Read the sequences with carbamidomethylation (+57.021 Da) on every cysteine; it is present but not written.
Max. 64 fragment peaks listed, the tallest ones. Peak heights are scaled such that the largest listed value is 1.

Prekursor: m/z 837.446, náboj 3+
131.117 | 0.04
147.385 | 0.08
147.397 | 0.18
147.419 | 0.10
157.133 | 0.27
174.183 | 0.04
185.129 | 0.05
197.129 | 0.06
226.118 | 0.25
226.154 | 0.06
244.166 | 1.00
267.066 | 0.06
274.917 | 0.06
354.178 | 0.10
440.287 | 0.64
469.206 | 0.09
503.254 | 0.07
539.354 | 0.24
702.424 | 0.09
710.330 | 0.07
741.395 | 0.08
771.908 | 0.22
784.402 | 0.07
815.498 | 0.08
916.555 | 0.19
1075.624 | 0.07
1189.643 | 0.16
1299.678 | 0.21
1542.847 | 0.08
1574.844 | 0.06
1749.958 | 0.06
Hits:
* AIQGSGLNLNPQQDGTTLYVPVPK (probable)
Explained intensity: 79%; Bond coverage: 10 of 23; Taxon: Trichoplusia ni; Order taken from the database: A1-I2, Q3-N8, L9-N10, P11-Q13, D14-T16, P21-V22, P23-K24
Peak identities: 244.166 y2 | 440.287 y4 | 157.133 a2 | 226.118 internal PQ | 539.354 y5 | 771.908 y14(2+) | 1299.678 y12-H2O | 916.555 y8 | 1189.643 y11 | 354.178 internal PQQ | 702.424 y6 | 469.206 internal PQQD | 741.395 b8 | 815.498 y7 | 197.129 internal VP | 226.154 y2-H2O | 185.129 b2

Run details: The study's record names Spodoptera frugiperda and Trichoplusia ni. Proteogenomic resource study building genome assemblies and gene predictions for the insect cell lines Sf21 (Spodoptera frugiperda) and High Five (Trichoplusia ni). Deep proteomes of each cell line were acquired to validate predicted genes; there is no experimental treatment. Recorded for this sample: strain: High Five; material: cells; extract: tryptic peptides, high pH reversed-phase prefractionated; method: MaxQuant Andromeda peak list, HCD FTMS. The digest was prepared with trypsin. The peak lists were processed by MaxQuant, which moves fragments of known charge to their 1+ m/z.